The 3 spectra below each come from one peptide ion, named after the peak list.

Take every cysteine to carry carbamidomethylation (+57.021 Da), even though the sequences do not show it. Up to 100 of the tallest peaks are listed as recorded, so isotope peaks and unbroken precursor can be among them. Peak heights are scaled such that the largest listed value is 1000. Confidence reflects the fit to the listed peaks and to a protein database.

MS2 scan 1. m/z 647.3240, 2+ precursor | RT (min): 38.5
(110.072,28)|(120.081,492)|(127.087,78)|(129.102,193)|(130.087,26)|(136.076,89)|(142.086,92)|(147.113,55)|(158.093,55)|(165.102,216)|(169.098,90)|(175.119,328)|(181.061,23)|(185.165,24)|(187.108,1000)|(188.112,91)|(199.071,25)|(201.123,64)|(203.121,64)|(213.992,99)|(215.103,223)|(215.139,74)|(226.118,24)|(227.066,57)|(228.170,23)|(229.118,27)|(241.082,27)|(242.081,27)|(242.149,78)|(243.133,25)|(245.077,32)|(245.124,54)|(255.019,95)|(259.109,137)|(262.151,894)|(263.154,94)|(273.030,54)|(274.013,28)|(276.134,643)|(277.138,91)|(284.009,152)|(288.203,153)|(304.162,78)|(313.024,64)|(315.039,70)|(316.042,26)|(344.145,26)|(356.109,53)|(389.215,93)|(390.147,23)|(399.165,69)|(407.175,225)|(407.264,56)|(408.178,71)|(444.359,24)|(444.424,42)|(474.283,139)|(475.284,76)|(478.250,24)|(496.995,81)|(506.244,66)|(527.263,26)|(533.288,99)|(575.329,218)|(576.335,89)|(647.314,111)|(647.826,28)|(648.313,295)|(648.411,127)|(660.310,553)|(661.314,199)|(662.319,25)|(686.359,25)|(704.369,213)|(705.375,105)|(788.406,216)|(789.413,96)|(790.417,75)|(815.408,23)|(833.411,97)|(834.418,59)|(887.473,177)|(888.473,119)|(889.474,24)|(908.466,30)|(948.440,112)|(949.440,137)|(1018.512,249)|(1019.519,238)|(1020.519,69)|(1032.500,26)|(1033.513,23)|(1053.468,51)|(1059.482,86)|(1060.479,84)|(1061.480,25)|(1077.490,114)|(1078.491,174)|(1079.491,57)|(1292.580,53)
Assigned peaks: y1 (175.119); y2 (262.151); y5 (660.310); y6 (788.406); y7 (887.473); y8 (1018.512); b2 (276.134); b3 (407.175); b4 (506.244); b8 (1032.500); y1-NH3 (158.093); y2-NH3 (245.124); b2-NH3 (259.109); b3-NH3 (390.147); a4 (478.250); int. VK (228.170); int. PWD (399.165); int. KPWD (527.263); Imm-F (120.081); y2 M+1 (263.154); b2 M+1 (277.138); b3 M+1 (408.178); y5 M+1 (661.314); y5 M+2 (662.319); y6 M+1 (789.413); y6 M+2 (790.417); y7 M+1 (888.473); y7 M+2 (889.474); y8 M+1 (1019.519); y8 M+2 (1020.519)
Proposed sequence: FQMVKPWDSR - 99%

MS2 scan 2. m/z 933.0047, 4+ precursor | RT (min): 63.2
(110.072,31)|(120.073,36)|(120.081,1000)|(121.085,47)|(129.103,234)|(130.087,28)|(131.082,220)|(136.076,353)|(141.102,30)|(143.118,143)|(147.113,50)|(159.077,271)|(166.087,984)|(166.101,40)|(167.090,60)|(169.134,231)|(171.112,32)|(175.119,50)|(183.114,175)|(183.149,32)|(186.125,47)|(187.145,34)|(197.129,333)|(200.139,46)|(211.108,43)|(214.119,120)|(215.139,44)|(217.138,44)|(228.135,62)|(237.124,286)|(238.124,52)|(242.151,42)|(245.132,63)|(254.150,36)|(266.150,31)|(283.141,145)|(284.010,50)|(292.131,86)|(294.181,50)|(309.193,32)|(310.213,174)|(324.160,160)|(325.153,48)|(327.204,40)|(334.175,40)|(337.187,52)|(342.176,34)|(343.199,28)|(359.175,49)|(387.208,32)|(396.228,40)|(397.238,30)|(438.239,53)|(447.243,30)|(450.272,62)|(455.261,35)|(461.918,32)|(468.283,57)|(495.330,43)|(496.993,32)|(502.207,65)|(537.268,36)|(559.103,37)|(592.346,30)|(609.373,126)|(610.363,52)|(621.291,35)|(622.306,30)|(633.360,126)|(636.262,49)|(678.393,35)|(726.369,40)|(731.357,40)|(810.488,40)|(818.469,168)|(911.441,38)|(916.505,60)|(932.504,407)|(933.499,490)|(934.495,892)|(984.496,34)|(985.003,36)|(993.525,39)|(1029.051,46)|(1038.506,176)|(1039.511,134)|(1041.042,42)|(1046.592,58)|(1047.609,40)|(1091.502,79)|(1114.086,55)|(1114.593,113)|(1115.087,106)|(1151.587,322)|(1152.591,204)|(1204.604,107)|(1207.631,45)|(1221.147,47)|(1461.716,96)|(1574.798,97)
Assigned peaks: y1 (166.087); y2 (237.124); y3 (324.160); y6 (633.360); y8 (818.469); b2 (171.112); b3 (334.175); b9 (1038.506); b10 (1151.587); b17^2+ (993.525); b19^2+ (1114.086); b17-H2O^2+ (984.496); b18-H2O^2+ (1041.042); a2 (143.118); int. SA-CO (131.082); int. SA (159.077); int. PV-CO (169.134); int. GK (186.125); int. TI-CO (187.145); int. PV (197.129); int. QV-CO (200.139); int. VN (214.119); int. TI (215.139); int. LM-CO (217.138); int. QV (228.135); int. IQ (242.151); int. LM (245.132); int. YQ (292.131); int. PVI (310.213); int. VNL (327.204); int. QVN (342.176); int. QTI (343.199); int. NLM (359.175); int. IQVN (455.261); int. PVISA (468.283); Imm-H (110.072); Imm-F (120.081); Imm-Y (136.076); Imm-F M+1 (121.085); y1 M+1 (167.090); b17-H2O^2+ M+1 (985.003); b9 M+1 (1039.511); b19^2+ M+1 (1114.593); b19^2+ M+2 (1115.087); b10 M+1 (1152.591)
Proposed sequence: GIYSFSFHVIKVYQSQTIQVNLMLNGKPVISAF - 90%

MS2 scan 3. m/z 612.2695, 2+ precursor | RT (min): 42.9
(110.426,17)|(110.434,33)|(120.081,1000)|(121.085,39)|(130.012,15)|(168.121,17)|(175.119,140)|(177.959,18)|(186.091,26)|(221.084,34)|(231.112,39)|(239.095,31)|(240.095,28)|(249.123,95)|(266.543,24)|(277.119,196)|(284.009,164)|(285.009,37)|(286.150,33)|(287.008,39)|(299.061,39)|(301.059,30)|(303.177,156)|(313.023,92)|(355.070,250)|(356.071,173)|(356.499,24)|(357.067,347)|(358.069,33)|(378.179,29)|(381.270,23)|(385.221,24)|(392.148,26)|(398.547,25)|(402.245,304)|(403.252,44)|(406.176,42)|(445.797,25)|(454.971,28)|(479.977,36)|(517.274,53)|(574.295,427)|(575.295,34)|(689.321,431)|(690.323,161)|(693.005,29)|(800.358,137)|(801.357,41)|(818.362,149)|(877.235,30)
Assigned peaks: y1 (175.119); y2 (303.177); y3 (402.245); y4 (517.274); y5 (574.295); y6 (689.321); y7 (818.362); b3 (406.176); y2-NH3 (286.150); y3-NH3 (385.221); y7-H2O (800.358); a2 (231.112); a3 (378.179); int. FE-CO (249.123); int. FE (277.119); Imm-F (120.081); Imm-F M+1 (121.085); y3 M+1 (403.252); y5 M+1 (575.295); y6 M+1 (690.323); y7-H2O M+1 (801.357)
Proposed sequence: (pyro)-QFFEDGDVQR - 99%

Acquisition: The sample was prepared from Homo sapiens. Ion dissociation was performed by HCD.